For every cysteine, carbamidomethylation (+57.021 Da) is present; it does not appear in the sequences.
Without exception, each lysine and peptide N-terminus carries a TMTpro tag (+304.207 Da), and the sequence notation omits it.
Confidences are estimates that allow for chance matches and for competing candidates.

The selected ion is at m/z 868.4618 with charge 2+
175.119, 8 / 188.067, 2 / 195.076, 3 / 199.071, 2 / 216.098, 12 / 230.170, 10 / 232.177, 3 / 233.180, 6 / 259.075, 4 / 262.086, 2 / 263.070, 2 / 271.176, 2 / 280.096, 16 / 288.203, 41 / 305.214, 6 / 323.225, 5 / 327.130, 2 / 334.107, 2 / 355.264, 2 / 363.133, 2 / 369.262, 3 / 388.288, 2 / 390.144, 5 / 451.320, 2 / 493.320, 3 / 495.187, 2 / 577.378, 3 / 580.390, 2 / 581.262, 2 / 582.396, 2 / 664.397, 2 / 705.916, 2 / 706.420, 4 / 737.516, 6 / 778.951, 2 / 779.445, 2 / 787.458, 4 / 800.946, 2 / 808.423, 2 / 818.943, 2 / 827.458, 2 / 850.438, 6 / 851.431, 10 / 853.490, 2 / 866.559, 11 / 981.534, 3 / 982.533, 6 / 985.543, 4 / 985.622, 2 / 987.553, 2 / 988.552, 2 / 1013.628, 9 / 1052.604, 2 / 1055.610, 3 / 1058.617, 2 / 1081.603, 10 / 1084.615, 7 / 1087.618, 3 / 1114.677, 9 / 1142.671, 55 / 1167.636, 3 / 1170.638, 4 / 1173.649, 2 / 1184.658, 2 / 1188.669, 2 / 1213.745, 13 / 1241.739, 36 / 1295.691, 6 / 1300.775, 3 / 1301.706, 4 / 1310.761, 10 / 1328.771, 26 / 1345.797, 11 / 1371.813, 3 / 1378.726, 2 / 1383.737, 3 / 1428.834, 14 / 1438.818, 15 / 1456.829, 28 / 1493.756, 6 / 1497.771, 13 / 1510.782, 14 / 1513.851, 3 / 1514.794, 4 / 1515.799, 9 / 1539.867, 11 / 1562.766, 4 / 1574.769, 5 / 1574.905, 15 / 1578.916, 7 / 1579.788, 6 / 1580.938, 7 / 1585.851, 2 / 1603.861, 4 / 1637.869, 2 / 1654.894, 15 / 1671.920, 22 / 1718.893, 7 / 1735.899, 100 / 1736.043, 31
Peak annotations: [(216.098, "y2-64"), (262.086, "y2-18"), (263.070, "y2-17"), (280.096, "y2"), (305.214, "whole tag"), (363.133, "int(SQM[Oxidation])"), (390.144, "y3-18"), (495.187, "y4"), (737.516, "b1"), (866.559, "b2"), (1013.628, "b3"), (1114.677, "a4"), (1142.671, "b4"), (1213.745, "a5"), (1241.739, "b5"), (1300.775, "a6"), (1310.761, "b6-18"), (1328.771, "b6"), (1428.834, "a7"), (1438.818, "b7-18"), (1456.829, "b7"), (1539.867, "b8-64"), (1585.851, "b8-18"), (1603.861, "b8")]
Assignment: KEFEVSQM[Oxidation]N (0.99)
Modified residues: oxidation on M8; Formula: C63[13C]14H124N14[15N]4O24S; Precursor error: -1.0 ppm; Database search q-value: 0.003; Species: Python bivittatus; Precursor neutral mass: 1734.909 Da; Specificity: one end was not made by the enzyme; Stretches of unproven order: none

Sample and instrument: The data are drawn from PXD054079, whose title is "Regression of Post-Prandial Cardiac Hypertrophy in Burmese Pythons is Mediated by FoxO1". Species sampled: Python bivittatus. The sample: material: heart ventricle tissue; mixed: pooled feeding timepoints (TMT multiplex). Proteolysis: trypsin. The peptides were measured on Q Exactive HF-X. Multiply charged fragments may be listed at their singly charged m/z, since the data were charge-deconvoluted.